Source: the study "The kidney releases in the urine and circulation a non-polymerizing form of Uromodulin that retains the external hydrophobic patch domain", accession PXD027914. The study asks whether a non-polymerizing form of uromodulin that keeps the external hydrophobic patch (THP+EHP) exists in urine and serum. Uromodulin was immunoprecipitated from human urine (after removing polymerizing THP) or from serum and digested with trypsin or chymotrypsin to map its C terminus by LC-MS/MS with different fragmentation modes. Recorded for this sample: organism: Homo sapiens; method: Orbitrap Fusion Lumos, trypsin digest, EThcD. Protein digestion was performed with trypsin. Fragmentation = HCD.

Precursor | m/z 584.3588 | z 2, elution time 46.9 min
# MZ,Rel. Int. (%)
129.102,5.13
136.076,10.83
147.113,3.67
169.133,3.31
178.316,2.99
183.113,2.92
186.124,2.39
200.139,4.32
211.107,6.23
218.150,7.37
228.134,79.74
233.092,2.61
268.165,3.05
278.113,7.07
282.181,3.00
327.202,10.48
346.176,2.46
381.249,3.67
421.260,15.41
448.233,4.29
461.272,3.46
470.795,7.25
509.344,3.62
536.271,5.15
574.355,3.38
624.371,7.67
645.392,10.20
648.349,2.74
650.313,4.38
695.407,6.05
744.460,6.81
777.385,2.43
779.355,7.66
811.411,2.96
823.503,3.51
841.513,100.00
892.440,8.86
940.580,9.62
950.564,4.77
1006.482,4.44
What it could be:
- LNVPVALKDAK - 99%
Chemical formula: C53H94N14O15; Calculated monoisotopic mass: 1166.7023 Da; Bonds covered: 8 of 10; Residues whose order the peaks leave open: L1-N2, K8-D9
Ion assignments: 129.102 y1-H2O | 147.113 y1 | 200.139 a2 | 211.107 b2-NH3 | 218.150 y2 | 228.134 b2 | 268.165 int PVA | 327.202 b3 | 381.249 int PVAL | 421.260 y8(2+) | 461.272 y4 | 470.795 y9(2+) | 509.344 int PVALK | 574.355 y5 | 624.371 int PVALKD | 645.392 y6 | 744.460 y7 | 823.503 y8-H2O | 841.513 y8 | 940.580 y9 | 950.564 b9
Likely also present: YNIENPYEK (2+, m/z 585.28): 278.113 b2 | 536.271 y4 | 650.313 y5 | 779.355 y6 | 892.440 y7 | 1006.482 y8